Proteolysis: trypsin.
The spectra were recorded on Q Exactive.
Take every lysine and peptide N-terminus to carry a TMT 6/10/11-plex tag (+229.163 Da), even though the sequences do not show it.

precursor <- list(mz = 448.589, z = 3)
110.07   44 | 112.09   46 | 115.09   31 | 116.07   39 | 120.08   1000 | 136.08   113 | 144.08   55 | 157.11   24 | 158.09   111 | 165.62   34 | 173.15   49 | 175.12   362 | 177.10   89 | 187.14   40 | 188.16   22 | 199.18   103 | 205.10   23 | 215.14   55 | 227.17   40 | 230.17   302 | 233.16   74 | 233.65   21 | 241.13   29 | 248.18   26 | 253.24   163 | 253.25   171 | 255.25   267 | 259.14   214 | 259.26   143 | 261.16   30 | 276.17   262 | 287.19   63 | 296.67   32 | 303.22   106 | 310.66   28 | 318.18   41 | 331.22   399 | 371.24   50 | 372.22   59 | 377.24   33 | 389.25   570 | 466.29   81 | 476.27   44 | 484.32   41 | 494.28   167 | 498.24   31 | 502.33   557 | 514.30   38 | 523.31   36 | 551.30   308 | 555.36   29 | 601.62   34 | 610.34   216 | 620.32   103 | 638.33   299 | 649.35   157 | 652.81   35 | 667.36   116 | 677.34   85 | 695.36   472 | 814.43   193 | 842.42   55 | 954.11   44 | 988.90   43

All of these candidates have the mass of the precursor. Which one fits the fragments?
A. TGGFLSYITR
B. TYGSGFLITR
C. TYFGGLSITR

B.

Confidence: 0.99
Peak identities:
m/z 112.09: immonium R-NH3
m/z 120.08: immonium F
m/z 136.08: immonium Y
m/z 157.11: y1-H2O+
m/z 158.09: y1-NH3+
m/z 175.12: y1+
m/z 177.10: GF-CO internal
m/z 187.14: IT-CO internal
m/z 199.18: LI-CO internal
m/z 205.10: GF internal
m/z 215.14: IT internal
m/z 227.17: LI internal
m/z 230.17: intact tag
m/z 233.16: FL-CO internal
m/z 259.14: y2-NH3+
m/z 261.16: FL internal
m/z 276.17: y2+
m/z 303.22: a1+
m/z 318.18: GFL internal
m/z 331.22: b1+
m/z 371.24: y3-H2O+
m/z 372.22: y3-NH3+
m/z 389.25: y3+
m/z 466.29: a2+
m/z 476.27: b2-H2O+
m/z 484.32: y4-H2O+
m/z 494.28: b2+
m/z 502.33: y4+
m/z 523.31: a3+
m/z 551.30: b3+
m/z 610.34: a4+
m/z 620.32: b4-H2O+
m/z 638.33: b4+
m/z 667.36: a5+
m/z 677.34: b5-H2O+
m/z 695.36: b5+
m/z 814.43: a6+
m/z 842.42: b6+